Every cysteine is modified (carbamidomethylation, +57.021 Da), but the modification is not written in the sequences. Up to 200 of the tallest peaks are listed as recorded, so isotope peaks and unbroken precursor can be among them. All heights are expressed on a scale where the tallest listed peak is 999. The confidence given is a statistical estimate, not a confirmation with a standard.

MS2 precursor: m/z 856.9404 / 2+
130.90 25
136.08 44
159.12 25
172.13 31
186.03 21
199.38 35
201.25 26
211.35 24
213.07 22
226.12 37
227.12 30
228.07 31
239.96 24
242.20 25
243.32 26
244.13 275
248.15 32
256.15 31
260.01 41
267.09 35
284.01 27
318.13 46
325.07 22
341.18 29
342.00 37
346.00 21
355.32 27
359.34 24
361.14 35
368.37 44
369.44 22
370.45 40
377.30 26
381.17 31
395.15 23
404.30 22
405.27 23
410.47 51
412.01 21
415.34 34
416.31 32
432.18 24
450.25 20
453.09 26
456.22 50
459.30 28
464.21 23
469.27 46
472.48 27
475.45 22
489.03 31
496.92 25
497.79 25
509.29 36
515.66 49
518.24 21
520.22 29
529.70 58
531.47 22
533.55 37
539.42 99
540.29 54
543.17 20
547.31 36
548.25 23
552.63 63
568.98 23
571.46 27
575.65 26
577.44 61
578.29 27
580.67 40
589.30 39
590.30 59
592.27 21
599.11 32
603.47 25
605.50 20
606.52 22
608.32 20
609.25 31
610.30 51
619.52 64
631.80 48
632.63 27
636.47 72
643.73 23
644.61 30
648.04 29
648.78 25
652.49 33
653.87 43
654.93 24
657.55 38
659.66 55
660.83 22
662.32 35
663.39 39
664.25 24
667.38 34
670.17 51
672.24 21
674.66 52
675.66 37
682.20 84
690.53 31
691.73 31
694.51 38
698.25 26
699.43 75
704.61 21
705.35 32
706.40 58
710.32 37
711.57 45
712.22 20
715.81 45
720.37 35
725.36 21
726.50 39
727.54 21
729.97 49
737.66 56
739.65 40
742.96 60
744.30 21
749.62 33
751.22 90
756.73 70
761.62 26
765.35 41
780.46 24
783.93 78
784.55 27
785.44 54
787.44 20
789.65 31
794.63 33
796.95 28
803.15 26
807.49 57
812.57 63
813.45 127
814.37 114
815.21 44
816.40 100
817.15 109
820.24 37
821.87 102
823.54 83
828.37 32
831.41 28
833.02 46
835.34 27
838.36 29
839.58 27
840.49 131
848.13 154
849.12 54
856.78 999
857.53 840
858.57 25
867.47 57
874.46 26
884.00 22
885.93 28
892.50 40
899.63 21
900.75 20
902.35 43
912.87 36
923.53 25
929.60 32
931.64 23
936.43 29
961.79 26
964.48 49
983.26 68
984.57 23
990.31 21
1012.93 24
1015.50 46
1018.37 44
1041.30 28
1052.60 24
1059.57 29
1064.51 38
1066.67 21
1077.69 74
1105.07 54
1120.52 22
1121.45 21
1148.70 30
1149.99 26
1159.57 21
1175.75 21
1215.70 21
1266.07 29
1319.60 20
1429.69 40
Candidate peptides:
1. HEQNAGNAAAIAGFLTK (99%)
Molecular formula: C74H117N23O24
Theoretical neutral mass: 1711.8642 Da
Explained intensity: 6%
Bonds covered: 8 of 16
Residues whose order the peaks leave open: H1-E2, A5-N7, A12-F14, T16-K17
Marked peaks: 248.15: y2, 267.09: b2, 361.14: y3, 395.15: b3, 509.29: b4, 609.25: a6, 636.47: y6, 749.62: y7, 751.22: b7, 848.13: prec-18(2+), 964.48: b10

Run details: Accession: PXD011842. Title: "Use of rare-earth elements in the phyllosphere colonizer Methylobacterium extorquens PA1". The sample is from Methylorubrum extorquens PA1. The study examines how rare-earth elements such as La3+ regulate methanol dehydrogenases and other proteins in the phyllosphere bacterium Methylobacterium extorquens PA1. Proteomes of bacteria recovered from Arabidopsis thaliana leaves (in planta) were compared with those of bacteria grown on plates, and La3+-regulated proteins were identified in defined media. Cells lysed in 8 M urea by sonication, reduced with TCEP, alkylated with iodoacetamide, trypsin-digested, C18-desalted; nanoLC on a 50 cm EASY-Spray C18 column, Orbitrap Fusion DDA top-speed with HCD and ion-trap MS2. Sample conditions: strain: PA1; material: bacterial cells; setting: in planta (Arabidopsis thaliana phyllosphere). The proteins had been digested by trypsin. Instrument and fragmentation method: Orbitrap Fusion, HCD. Fragment m/z values are accurate only to about 0.5.